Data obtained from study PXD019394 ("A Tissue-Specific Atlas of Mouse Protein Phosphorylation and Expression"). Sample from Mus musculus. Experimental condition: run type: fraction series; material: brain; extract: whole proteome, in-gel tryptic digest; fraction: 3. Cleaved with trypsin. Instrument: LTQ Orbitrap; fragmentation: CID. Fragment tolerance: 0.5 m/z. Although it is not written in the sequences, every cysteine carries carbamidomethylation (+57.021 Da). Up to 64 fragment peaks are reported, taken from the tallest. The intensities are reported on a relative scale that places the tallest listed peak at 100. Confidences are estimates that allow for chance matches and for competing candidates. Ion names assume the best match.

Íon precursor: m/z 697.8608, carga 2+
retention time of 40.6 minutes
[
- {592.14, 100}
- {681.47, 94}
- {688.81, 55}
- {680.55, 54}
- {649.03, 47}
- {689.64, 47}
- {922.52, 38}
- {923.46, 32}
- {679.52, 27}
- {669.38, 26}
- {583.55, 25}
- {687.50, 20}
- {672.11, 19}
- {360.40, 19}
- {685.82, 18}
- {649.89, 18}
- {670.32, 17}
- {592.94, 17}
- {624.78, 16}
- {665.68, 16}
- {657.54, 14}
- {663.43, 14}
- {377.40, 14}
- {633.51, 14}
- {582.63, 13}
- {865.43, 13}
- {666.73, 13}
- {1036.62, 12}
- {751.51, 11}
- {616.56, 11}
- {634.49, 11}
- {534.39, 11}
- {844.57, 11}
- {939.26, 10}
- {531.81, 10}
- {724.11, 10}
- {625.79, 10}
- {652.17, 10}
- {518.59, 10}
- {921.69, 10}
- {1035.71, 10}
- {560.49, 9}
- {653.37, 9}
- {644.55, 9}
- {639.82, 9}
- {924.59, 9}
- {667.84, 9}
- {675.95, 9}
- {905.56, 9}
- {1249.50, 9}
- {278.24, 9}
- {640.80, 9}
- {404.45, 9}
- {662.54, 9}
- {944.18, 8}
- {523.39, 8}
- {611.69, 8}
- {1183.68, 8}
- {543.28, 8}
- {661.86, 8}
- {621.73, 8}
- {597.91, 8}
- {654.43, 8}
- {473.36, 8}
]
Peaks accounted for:
360.40  b3
473.36  b4
523.39  y4
592.14  y10++
644.55  b6
688.81  prec-H2O++
751.51  y6
865.43  y7
922.52  y8
Leading candidate: VIFLGNNNQTM[Oxidation]K
Estimated probability: 0.99
Not ruled out: none
Mods: oxidation on M11 | Calculated mass: 1393.7024 Da | Matched intensity: 23% | Protein: Dedicator of cytokinesis protein 4 (Dock4, P59764) | Residues: 550-561 | Observed mass: 1393.707 Da